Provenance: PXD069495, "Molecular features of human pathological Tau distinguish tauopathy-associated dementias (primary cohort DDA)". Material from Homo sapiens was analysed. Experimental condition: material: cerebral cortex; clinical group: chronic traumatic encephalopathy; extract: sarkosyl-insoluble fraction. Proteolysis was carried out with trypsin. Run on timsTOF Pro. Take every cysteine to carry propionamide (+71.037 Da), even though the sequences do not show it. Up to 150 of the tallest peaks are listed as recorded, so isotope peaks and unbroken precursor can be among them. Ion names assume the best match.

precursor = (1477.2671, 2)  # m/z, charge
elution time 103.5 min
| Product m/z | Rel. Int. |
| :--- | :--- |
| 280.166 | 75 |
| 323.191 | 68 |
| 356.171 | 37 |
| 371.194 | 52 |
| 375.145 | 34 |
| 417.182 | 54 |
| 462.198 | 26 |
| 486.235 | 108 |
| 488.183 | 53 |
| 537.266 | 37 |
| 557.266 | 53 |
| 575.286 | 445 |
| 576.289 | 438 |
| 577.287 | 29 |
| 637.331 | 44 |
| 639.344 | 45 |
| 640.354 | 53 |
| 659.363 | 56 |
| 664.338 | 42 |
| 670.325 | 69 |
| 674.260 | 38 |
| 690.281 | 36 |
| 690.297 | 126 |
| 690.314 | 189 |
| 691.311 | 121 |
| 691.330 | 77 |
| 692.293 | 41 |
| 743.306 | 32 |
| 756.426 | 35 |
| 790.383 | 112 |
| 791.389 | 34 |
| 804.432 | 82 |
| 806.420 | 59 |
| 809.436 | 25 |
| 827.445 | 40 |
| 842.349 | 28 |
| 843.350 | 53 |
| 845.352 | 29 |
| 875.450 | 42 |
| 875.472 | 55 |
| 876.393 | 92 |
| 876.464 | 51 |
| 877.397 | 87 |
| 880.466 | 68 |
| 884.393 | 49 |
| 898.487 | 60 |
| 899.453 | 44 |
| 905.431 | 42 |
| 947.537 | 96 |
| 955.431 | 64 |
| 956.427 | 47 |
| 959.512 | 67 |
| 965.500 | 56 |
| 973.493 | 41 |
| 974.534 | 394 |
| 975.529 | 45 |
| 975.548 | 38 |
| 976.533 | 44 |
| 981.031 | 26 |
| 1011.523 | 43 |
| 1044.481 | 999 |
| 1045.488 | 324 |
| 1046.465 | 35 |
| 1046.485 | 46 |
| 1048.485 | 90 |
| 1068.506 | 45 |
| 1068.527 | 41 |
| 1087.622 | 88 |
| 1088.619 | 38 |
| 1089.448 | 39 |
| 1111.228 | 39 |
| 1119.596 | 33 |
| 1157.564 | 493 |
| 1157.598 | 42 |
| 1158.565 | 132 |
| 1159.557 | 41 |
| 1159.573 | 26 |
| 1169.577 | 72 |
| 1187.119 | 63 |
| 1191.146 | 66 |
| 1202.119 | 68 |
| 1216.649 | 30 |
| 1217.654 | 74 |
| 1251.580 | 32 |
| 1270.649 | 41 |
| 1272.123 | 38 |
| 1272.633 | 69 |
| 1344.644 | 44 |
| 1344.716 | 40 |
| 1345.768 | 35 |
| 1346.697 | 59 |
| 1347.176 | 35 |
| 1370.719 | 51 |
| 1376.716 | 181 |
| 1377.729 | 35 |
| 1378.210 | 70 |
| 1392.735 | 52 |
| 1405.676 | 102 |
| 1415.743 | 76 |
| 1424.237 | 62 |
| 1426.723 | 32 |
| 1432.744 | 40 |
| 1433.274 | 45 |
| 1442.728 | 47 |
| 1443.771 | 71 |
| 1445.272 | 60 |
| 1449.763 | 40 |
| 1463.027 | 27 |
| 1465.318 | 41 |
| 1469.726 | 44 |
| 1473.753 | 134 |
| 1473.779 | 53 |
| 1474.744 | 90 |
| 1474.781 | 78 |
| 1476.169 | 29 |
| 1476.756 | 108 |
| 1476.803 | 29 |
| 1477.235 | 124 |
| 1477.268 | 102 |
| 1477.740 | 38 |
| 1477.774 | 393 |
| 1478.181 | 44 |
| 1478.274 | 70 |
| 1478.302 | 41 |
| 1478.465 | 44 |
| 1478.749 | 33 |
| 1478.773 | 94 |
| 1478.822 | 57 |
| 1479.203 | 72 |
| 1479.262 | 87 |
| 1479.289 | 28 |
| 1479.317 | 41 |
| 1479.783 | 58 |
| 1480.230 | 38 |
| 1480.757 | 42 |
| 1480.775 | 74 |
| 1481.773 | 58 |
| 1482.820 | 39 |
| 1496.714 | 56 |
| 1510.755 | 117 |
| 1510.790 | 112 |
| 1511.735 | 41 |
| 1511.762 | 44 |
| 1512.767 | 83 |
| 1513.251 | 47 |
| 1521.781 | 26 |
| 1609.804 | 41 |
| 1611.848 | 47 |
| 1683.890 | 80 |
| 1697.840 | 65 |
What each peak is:
  1044.481 y10
  1157.564 y11
  575.286 y6
  974.534 b9
  1045.488 y10 iso1
  690.314 y7
  1473.753 b13
  1158.565 y11 iso1
  486.235 internal PM[Oxidation]GAL
  1477.268 parent^2
  876.393 y8
  1474.744 b13 iso1
  1087.622 b10
  877.397 y8 iso1
  804.432 b7
  1683.890 b15
  691.330 b6
  1480.775 y14
  1424.237 b26-17^2
  1445.272 parent-64^2
  1481.773 y14 iso1
  875.472 b8
  371.194 internal LEQ
  1046.485 y10 iso2
  975.529 b9 iso1
  976.533 b9 iso2
  1609.804 y15
  1270.649 y12
  1344.716 b12
  1432.744 b26^2
  1088.619 b10 iso1
  1216.649 b11
  1159.573 y11 iso2
Peptide: HVPEEVLAVLEQEPIILPAWDPM[Oxidation]GALA
How sure: probable
Not ruled out: HVPEEVLAVLEQEPIILPAWDP[Oxidation]MGALA, unlikely
Chemical formula: C136H213N31O40S
Bonds covered: 15 of 26
Source protein: Bleomycin hydrolase (BLMH, Q13867)
Residues: 428-454
Observed mass: 2952.520 Da
Peptide ends: one end was not made by the enzyme
Residues whose order the peaks leave open: H1-V6, P14-I15, P18-A19, P22-L26